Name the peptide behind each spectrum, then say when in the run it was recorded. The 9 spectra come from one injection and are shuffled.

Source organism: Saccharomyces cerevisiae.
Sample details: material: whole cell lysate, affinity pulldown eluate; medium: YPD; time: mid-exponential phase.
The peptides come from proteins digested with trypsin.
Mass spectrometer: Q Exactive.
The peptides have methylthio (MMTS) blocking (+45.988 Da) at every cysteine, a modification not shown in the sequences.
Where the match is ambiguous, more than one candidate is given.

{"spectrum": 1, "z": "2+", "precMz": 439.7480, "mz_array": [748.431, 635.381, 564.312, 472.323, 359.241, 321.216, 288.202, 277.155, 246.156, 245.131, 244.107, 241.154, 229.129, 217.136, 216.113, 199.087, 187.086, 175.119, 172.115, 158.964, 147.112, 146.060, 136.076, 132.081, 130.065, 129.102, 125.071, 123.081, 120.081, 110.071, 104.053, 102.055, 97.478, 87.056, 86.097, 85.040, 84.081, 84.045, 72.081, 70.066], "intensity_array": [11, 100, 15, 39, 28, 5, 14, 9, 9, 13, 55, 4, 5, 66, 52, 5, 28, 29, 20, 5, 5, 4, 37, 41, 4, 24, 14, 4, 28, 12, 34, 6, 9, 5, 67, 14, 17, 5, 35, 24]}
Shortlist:
* GWYLIAR (0.99)
Ion assignments: 86.10 Imm-L/I; 136.08 Imm-Y; 175.12 y1; 216.11 a2; 229.13 y2-NH3; 244.11 b2; 246.16 y2; 277.16 internal-YL; 359.24 y3; 472.32 y4; 635.38 y5
RT (min): 108.2

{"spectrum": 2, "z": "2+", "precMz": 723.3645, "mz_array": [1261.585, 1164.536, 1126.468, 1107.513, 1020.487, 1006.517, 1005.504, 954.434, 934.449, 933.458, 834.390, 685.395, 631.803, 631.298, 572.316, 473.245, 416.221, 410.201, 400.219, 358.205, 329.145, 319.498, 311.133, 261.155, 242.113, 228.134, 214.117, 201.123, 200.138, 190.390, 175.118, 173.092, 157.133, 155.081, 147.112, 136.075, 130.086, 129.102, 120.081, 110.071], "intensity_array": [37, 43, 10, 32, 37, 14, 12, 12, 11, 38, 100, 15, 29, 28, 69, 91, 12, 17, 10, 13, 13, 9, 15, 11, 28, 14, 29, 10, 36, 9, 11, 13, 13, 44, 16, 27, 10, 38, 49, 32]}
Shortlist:
* IAPGSSVCIVGPSGR (0.99)
Ion assignments: 155.08 internal-PG; 157.13 a2; 175.12 y1; 242.11 internal-PGS; 329.15 internal-PGSS; 416.22 y4; 473.25 y5; 572.32 y6; 631.30 y13^2; 631.80 y13^2 iso1; 685.40 y7; 834.39 y8; 933.46 y9; 1020.49 y10; 1107.51 y11; 1164.54 y12; 1261.59 y13
RT (min): 97.0

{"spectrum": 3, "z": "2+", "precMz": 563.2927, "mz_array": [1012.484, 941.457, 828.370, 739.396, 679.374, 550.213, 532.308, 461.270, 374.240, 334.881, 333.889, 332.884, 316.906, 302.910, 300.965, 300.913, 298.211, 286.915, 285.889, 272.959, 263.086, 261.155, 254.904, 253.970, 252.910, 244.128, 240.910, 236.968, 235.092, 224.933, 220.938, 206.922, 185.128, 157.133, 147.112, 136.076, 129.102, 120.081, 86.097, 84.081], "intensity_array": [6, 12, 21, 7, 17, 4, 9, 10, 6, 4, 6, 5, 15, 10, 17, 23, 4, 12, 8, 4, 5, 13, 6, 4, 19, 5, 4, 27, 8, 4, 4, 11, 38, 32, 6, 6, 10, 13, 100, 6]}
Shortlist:
* LALCFASLNK (0.99)
Ion assignments: 84.08 Imm-K-NH3; 86.10 Imm-L/I; 120.08 Imm-F; 129.10 y1-H2O; 147.11 y1; 157.13 a2; 185.13 b2; 235.09 internal-LC-CO; 244.13 y2-NH3; 261.16 y2; 263.09 internal-LC; 298.21 b3; 374.24 y3; 461.27 y4; 532.31 y5; 679.37 y6; 828.37 y7; 941.46 y8; 1012.48 y9
RT (min): 138.2

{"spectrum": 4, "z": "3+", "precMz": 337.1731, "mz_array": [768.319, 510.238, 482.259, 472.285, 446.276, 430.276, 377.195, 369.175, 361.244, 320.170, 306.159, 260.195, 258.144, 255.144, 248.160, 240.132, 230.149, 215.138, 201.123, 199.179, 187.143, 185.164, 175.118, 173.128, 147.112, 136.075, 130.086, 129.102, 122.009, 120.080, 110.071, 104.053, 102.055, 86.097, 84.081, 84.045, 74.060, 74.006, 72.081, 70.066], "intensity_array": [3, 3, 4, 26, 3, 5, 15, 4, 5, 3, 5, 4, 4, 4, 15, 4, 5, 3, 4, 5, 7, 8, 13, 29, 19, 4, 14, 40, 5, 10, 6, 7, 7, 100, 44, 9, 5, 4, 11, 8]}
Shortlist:
* LKEECLTK (0.99)
Ion assignments: 74.06 y1^2; 84.05 Imm-E-H2O; 84.08 Imm-K-NH3; 86.10 Imm-L/I; 102.06 Imm-E; 129.10 y1-H2O; 130.09 y1-NH3; 147.11 y1; 230.15 y2-H2O; 248.16 y2; 361.24 y3; 482.26 b4-H2O; 510.24 y4; 768.32 y6
RT (min): 48.9

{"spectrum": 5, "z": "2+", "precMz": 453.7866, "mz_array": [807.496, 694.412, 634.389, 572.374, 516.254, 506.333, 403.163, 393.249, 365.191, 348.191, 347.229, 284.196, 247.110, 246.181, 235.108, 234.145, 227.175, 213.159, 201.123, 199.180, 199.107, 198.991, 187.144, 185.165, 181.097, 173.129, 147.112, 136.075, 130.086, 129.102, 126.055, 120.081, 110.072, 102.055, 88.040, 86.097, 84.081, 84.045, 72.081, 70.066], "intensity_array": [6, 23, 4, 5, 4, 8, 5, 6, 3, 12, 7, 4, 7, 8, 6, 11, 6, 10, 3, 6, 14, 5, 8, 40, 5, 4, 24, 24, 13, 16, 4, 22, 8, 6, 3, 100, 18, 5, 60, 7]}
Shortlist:
* VLSFLLSK (0.99)
Ion assignments: 72.08 Imm-V; 84.08 Imm-K-NH3; 86.10 Imm-L/I; 120.08 Imm-F; 129.10 y1-H2O; 130.09 y1-NH3; 147.11 y1; 173.13 internal-LS-CO; 185.17 a2; 199.18 internal-LL-CO; 201.12 internal-LS; 213.16 b2; 227.18 internal-LL; 234.15 y2; 235.11 internal-SF; 347.23 y3; 348.19 internal-LSF; 694.41 y6; 807.50 y7
RT (min): 119.0

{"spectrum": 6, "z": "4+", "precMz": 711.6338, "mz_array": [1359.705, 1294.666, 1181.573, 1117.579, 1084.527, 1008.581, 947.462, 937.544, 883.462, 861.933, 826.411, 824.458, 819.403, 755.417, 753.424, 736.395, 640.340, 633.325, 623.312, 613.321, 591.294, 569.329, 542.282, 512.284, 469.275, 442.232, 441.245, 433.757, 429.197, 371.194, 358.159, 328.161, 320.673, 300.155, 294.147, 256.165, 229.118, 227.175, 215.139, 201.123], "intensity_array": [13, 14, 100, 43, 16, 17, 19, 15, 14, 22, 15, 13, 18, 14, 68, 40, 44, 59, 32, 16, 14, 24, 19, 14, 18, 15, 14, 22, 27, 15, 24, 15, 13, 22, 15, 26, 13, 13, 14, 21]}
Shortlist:
* IANAAAQLIAAIADIELPHGAWPELM(ox)K (0.99)
Ion assignments: 201.12 internal-DI-CO; 227.18 internal-LI; 229.12 internal-DI; 256.17 internal-IAA; 294.15 y2; 300.16 internal-IAD; 328.16 internal-ANAA; 358.16 internal-DIE; 371.19 internal-AIAD; 429.20 internal-ADIE; 441.25 b5; 512.28 b6; 569.33 y5-CH4SO; 591.29 y10^2; 623.31 b7-NH3; 633.33 y5; 640.34 b7; 736.40 b8-NH3; 753.42 b8; 819.40 y6; 826.41 y14^2; 861.93 y15^2; 883.46 y8-CH4SO; 937.54 b10; 947.46 y8; 1008.58 b11; 1084.53 y9; 1117.58 y10-CH4SO; 1181.57 y10; 1294.67 y11; 1359.71 y12-CH4SO
RT (min): 170.8

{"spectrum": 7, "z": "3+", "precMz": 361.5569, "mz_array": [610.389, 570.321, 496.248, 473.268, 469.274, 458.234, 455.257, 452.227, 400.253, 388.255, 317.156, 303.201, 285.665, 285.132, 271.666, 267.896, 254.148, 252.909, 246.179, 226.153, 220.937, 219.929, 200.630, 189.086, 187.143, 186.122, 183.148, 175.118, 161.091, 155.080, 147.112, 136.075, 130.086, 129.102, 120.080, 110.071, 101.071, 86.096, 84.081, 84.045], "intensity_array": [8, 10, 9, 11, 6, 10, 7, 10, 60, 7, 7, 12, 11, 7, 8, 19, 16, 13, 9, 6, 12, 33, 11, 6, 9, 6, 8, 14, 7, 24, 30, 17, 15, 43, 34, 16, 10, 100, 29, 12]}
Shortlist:
* TSGKVPIPGVK (0.99)
Ion assignments: 84.08 Imm-K-NH3; 86.10 Imm-L/I; 129.10 y1-H2O; 130.09 y1-NH3; 147.11 y1; 155.08 internal-PG; 161.09 a2; 186.12 internal-GK; 189.09 b2; 200.63 y4^2; 246.18 y2; 254.15 internal-PGV; 285.67 b6^2; 303.20 y3; 400.25 y4; 455.26 b5-H2O; 473.27 b5; 570.32 b6; 610.39 y6
RT (min): 56.5

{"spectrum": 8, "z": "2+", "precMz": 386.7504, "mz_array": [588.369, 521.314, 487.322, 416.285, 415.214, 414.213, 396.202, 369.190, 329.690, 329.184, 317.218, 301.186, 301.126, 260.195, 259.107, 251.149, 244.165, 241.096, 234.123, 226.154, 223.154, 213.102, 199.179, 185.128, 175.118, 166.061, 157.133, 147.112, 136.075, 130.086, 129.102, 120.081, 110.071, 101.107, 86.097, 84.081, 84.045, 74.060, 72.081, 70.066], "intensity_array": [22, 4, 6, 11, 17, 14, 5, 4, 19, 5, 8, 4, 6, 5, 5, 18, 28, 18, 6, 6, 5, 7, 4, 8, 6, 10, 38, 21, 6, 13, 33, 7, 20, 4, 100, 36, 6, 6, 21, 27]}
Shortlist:
* ALTAVGLK (0.99)
Ion assignments: 72.08 Imm-V; 74.06 Imm-T; 84.08 Imm-K-NH3; 86.10 Imm-L/I; 101.11 Imm-K; 129.10 y1-H2O; 130.09 y1-NH3; 147.11 y1; 157.13 a2; 185.13 b2; 244.17 y5^2; 260.20 y2; 317.22 y3; 416.29 y4; 487.32 y5; 588.37 y6
RT (min): 63.3

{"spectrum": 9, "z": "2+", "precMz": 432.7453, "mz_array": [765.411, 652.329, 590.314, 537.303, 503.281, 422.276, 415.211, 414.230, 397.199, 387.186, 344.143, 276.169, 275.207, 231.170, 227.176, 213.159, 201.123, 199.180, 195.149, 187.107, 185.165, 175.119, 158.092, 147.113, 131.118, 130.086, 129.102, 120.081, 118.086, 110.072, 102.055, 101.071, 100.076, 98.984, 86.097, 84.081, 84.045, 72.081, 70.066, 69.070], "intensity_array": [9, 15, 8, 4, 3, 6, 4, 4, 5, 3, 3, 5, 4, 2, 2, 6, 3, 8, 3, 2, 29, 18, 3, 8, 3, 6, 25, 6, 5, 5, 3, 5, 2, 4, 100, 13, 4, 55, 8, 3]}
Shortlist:
* VLDDFKK (0.99)
Ion assignments: 72.08 Imm-V; 84.08 Imm-K-NH3; 86.10 Imm-L/I; 120.08 Imm-F; 129.10 y1-H2O; 130.09 y1-NH3; 147.11 y1; 185.17 a2; 195.15 b2-H2O; 213.16 b2; 275.21 y2; 276.17 internal-FK; 344.14 internal-LDD; 422.28 y3; 537.30 y4; 652.33 y5; 765.41 y6
RT (min): 43.5